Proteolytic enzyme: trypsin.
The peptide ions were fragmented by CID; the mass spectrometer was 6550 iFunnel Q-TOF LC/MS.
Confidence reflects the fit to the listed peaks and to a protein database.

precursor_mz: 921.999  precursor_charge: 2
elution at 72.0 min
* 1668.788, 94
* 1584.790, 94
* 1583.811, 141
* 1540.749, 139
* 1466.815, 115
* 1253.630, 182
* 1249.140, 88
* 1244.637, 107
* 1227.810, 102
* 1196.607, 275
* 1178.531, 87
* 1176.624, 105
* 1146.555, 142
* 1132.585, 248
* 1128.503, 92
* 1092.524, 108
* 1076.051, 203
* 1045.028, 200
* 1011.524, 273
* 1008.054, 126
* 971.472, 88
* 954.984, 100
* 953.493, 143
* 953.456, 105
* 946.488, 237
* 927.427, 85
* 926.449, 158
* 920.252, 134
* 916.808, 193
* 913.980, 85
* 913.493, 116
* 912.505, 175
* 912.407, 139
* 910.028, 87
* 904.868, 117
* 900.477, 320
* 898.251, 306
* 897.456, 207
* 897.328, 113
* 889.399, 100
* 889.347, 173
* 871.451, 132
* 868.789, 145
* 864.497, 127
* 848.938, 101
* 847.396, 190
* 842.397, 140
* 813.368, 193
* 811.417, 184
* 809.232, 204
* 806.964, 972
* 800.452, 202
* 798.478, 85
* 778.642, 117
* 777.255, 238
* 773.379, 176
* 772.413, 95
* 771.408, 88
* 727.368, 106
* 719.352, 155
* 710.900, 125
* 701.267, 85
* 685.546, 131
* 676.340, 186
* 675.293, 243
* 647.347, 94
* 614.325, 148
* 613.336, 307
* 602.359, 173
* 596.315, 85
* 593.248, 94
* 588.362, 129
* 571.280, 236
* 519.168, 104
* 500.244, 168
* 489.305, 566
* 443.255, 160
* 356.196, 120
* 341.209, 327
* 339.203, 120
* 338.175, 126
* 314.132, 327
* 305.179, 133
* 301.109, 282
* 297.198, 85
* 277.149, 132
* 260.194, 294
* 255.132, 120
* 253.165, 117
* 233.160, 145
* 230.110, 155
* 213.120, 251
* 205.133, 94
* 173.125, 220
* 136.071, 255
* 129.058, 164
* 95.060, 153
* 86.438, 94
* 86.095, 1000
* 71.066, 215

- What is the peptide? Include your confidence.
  {"DDLRLPTDDSLLTQIK": "99%"}

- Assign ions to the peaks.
  86.10 (imm(L/I)), 260.19 (y2), 314.13 (int. PTD), 489.31 (y4), 500.24 (b4), 596.32 (b5-NH3), 613.34 (b5), 719.35 (b13-H2O^2+), 806.96 (y14^2+), 811.42 (b7), 848.94 (b15^2+), 864.50 (y15^2+), 913.49 (precursor-NH3^2+), 926.45 (b8), 1128.50 (b10), 1583.81 (b14)

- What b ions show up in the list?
  b4, b5, b7, b8, b10, b14 and b15.

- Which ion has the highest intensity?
  m/z 86.095 represents imm(L/I), namely the immonium ion of leucine or isoleucine.

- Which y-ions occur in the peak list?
  y2, y4, y14 and y15.

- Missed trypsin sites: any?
  Total missed: 1 (after R4).